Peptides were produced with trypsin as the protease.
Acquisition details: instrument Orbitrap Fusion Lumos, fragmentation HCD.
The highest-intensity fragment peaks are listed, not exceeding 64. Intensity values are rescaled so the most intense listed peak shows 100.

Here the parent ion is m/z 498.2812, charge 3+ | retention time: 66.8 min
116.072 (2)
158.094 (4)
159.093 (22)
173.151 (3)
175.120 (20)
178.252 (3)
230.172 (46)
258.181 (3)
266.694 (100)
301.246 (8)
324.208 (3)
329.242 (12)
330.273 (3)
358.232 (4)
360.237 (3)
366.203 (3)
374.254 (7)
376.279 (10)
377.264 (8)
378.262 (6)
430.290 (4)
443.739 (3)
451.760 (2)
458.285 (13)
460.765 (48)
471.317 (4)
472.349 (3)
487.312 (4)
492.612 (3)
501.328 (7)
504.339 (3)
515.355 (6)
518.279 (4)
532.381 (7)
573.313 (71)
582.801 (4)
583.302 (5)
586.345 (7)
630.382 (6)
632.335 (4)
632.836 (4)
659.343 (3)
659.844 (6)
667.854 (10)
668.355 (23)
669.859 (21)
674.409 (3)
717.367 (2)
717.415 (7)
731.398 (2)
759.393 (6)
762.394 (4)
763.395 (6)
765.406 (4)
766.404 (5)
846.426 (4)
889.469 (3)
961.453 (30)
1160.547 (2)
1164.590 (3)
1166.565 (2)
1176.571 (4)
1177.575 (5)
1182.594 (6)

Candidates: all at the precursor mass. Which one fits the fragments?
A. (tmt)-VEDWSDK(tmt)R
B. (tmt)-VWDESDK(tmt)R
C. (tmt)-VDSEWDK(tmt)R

A, (tmt)-VEDWSDK(tmt)R. Ion matches (b and y): 14 for A, 11 for B and 10 for C.

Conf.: high
Explained peaks: 158.094 y1-NH3 | 159.093 imm W | 175.120 y1 | 230.172 cleaved tag | 258.181 y2-NH3²⁺ | 266.694 y2²⁺ | 301.246 a1 | 324.208 y3²⁺ | 329.242 b1 | 430.290 a2 | 451.760 y5-H2O²⁺ | 458.285 b2 | 460.765 y5²⁺ | 515.355 y2-NH3 | 518.279 y6²⁺ | 532.381 y2 | 573.313 b3 | 582.801 y7²⁺ | 583.302 y7²⁺ M+1 | 630.382 y3-NH3 | 717.415 y4-NH3 | 731.398 a4 | 759.393 b4 | 846.426 b5 | 961.453 b6 | 1164.590 y7